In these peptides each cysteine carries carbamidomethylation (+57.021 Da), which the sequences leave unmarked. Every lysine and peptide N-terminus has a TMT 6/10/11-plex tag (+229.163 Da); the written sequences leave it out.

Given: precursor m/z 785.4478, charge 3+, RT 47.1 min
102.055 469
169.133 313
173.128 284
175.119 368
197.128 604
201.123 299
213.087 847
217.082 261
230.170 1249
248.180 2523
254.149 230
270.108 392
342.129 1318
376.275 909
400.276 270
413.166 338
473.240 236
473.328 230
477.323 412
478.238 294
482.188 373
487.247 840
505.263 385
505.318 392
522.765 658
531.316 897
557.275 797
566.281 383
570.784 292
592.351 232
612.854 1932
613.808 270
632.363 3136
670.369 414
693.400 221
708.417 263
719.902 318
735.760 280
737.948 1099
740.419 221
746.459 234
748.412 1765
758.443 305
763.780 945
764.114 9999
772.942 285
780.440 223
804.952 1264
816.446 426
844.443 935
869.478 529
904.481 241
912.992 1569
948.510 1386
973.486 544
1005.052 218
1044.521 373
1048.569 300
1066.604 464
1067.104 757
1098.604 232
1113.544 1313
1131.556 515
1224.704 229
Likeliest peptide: M[Oxidation]QLFDKLEEIQEK (90%)
Elemental formula: C97[13C]12H179N20[15N]3O31S | Theoretical neutral mass: 2353.3172 Da | Intensity explained: 32% | Bonds covered: 6 of 12 | From protein: Small ribosomal subunit protein bS1 (DQK91_03295, A0A6P1ZKT8) | Organism: Oceanidesulfovibrio marinus | Observed mass: 2353.322 Da | Residues whose order the peaks leave open: M1-Q2, L3-D5, K6-E8, I10-Q11
Ions assigned: y1+ = 376.275, y2+ = 505.318, y4+ = 746.459, y8++ = 737.948, b2+ = 505.263, b8++ = 740.419, b2-H2O+ = 487.247, b5-CH4SO+ = 816.446, precursor-CH4SO+++ = 764.114, Imm-E = 102.055, cleaved tag = 230.170

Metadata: In terms of species, the sample is from Oceanidesulfovibrio marinus. Digestion: trypsin. Fragment spectra were generated by HCD and measured on Q Exactive Plus.